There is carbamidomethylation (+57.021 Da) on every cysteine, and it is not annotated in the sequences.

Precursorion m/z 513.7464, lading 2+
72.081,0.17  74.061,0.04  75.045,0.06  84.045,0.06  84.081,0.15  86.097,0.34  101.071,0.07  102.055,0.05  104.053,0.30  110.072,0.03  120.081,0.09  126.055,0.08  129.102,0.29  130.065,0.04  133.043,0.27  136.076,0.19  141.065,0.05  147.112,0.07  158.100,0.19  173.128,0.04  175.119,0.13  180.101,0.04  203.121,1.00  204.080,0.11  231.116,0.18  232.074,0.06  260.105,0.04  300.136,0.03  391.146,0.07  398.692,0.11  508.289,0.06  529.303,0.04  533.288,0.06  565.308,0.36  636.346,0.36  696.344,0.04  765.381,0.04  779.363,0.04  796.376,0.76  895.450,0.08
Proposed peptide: MVCAGGYIR
Conf.: very strong, 99%
Mods: only the fixed ones
Formula: C43H71N13O12S2
Calculated monoisotopic mass: 1025.4787 Da
Error: -0.4 ppm
Share of listed intensity explained: 74%
Cleavages seen: 6 of 8
Peptide ends: one end was not made by the enzyme
Residues whose order the peaks leave open: G6-I8
Fragment matches: a2 = 203.12 | y7 = 796.38 | y6 = 636.35 | y5 = 565.31 | immonium L/I = 86.10 | immonium M = 104.05 | immonium C(cam) = 133.04 | immonium Y = 136.08 | b2 = 231.12 | immonium V = 72.08 | y1 = 175.12 | y7²⁺ = 398.69 | int(CA-CO) = 204.08 | y8 = 895.45 | b3 = 391.15 | y4 = 508.29 | int(CA) = 232.07 | int(VC) = 260.11

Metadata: Enzymatic digestion was performed using trypsin.